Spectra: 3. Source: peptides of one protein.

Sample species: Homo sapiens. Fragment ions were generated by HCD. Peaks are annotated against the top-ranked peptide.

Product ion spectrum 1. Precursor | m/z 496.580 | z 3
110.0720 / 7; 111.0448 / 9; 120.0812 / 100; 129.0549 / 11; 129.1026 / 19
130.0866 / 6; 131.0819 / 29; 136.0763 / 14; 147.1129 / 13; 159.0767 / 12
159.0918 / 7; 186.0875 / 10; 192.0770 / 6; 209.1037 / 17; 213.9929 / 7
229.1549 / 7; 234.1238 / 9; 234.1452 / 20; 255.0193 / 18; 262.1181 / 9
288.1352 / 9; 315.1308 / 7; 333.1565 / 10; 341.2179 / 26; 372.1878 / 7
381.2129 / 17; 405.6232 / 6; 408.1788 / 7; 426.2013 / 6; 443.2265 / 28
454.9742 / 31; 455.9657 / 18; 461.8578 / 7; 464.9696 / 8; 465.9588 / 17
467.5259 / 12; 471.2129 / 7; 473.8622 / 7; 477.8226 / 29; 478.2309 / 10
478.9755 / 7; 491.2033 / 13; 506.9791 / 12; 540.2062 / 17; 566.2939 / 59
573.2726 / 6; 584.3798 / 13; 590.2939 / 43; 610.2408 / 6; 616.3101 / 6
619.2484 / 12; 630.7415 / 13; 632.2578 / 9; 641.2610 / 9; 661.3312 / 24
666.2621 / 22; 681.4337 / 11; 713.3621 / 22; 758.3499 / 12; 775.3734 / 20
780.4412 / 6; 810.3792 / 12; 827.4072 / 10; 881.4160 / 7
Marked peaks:
  120.0812 imm(F)
  566.2939 y5
  590.2939 b5
  443.2265 b4
  661.3312 b6
  713.3621 y6
  234.1452 y2
  775.3734 b7
  129.1026 y1-H2O
  381.2129 y3
  147.1129 y1
  810.3792 y7-NH3
  758.3499 b7-NH3
  478.2309 y4-NH3
  827.4072 y7
  333.1565 int FAN
  186.0875 int AN
  262.1181 int NF
  234.1238 int NF-CO
  881.4160 y8-NH3
  372.1878 b3
  315.1308 int QDA
  426.2013 b4-NH3
  130.0866 y1-NH3
  573.2726 b5-NH3
Sequence: KQDAFANFANFSK
Estimated confidence: very high, 99%

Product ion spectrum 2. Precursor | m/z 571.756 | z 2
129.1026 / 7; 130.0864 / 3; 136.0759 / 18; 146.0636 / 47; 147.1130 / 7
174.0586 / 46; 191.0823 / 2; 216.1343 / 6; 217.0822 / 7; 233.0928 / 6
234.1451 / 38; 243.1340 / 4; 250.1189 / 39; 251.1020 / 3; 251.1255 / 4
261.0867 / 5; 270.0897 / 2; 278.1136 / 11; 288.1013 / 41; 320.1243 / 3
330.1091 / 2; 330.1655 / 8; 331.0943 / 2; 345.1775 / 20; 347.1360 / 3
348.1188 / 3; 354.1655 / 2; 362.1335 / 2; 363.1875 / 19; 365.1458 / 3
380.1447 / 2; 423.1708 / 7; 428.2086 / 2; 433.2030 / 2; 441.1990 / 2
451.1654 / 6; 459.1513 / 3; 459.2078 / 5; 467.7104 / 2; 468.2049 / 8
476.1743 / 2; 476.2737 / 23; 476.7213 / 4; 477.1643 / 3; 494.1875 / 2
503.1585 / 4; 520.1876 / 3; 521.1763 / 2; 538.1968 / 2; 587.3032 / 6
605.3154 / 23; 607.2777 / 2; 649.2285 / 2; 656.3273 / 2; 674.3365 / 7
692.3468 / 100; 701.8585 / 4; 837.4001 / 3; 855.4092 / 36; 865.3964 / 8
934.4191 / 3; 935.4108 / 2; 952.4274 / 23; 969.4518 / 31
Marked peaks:
  692.3468 y6
  146.0636 a1
  174.0586 b1
  288.1013 b2
  250.1189 int NY-CO
  234.1451 y2
  855.4092 y7
  969.4518 y8
  476.2737 y4
  952.4274 y8-NH3
  605.3154 y5
  345.1775 y3-H2O
  363.1875 y3
  136.0759 imm(Y)
  278.1136 int NY
  330.1655 int SEI
  129.1026 y1-H2O
  217.0822 int SE
  147.1130 y1
  423.1708 a3
  674.3365 y6-H2O
  233.0928 int YS-H2O
  451.1654 b3
  587.3032 y5-H2O
  216.1343 y2-H2O
  459.2078 int SEIE
  243.1340 int EI
  476.7213 y8-NH3²⁺
  347.1360 int NYS-H2O
  130.0864 y1-NH3
  520.1876 b4-H2O
  251.1020 int YS
  837.4001 y7-H2O
  365.1458 int NYS
  649.2285 b5-H2O
  380.1447 int YSE
  362.1335 int YSE-H2O
  494.1875 int NYSE
  428.2086 y7²⁺
  270.0897 b2-H2O
  538.1968 b4
Sequence: [Acetyl]-MNYSEIESK
Estimated confidence: very high, 99%

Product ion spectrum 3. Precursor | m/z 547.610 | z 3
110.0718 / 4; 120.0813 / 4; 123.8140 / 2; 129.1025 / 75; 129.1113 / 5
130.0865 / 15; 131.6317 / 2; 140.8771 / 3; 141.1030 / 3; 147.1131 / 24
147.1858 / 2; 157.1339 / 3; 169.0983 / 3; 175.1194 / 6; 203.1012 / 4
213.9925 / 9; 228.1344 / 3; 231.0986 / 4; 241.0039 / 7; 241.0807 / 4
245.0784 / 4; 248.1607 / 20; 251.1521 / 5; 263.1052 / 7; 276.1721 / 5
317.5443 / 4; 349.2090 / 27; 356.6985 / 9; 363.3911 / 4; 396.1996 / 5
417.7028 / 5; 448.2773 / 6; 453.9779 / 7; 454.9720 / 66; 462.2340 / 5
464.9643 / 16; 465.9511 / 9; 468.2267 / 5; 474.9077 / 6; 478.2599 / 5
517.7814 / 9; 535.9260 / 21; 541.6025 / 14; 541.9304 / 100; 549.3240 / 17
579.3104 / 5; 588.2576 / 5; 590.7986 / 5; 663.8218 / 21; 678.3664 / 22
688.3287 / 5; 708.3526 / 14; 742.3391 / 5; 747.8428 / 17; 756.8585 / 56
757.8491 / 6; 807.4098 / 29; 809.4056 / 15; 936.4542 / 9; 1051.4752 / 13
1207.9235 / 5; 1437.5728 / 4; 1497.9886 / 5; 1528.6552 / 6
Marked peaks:
  541.9304 precursor-NH3³⁺
  129.1025 y1-H2O
  756.8585 y13²⁺
  807.4098 y7
  349.2090 y3
  147.1131 y1
  678.3664 y6
  663.8218 y11²⁺
  248.1607 y2
  549.3240 y5
  747.8428 b13²⁺
  130.0865 y1-NH3
  541.6025 precursor-H2O³⁺
  1051.4752 y9
  936.4542 y8
  448.2773 y4
  688.3287 b6-NH3
  462.2340 b4
  588.2576 b10-H2O²⁺
  276.1721 int FK
  417.7028 b7²⁺
  231.0986 int ET
  245.0784 int DE
  203.1012 int TT
  120.0813 imm(F)
  169.0983 b2-NH3
Sequence: KGEFKDEEETVTTK
Estimated confidence: high, 90%

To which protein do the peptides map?
Clathrin interactor 1 (CLINT1, Q14677).

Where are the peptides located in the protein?
MNYSEIESK (19-27), KGEFKDEEETVTTK (247-260), KQDAFANFANFSK (613-625).

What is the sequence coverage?
The peptides include 36 of the 625 residues of the protein (6%).